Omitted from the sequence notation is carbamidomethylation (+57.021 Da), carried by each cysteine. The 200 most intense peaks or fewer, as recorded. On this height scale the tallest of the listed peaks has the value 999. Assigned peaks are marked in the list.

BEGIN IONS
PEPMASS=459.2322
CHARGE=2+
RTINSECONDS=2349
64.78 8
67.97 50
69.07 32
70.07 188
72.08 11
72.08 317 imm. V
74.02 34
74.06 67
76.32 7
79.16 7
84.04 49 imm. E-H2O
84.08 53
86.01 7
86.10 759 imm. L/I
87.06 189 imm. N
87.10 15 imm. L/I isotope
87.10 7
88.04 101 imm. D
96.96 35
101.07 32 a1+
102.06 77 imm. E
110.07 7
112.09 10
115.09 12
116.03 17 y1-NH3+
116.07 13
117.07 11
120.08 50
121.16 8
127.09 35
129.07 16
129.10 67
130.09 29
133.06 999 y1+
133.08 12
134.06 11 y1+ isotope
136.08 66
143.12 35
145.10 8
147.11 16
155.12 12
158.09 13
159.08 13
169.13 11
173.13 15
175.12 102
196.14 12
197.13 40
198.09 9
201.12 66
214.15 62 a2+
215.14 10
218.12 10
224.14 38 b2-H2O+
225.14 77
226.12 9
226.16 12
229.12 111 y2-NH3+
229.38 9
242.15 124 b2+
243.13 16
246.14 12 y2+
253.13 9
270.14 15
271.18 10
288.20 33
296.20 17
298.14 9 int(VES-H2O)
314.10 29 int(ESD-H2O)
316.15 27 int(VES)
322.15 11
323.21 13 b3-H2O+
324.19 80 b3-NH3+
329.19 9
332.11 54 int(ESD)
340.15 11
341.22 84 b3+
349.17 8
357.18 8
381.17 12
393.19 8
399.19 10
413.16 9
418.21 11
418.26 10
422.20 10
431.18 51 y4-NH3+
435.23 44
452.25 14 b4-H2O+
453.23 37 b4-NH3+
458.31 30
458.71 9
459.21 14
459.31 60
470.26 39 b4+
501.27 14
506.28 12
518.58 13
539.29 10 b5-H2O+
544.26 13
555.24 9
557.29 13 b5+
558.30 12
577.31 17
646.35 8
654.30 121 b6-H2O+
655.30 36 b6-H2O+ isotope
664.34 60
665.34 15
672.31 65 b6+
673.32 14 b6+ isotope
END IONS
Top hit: QLVESDIN (confident, 99%)
Chemical formula: C38H64N10O16
Monoisotopic mass: 916.4502 Da
Stretches of unproven order: Q1-L2

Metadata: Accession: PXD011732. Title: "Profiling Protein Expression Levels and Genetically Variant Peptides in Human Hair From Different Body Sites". Species: Homo sapiens. Proteins were cut into peptides with trypsin. The fragmentation method was HCD, and the measurements were made on Q Exactive.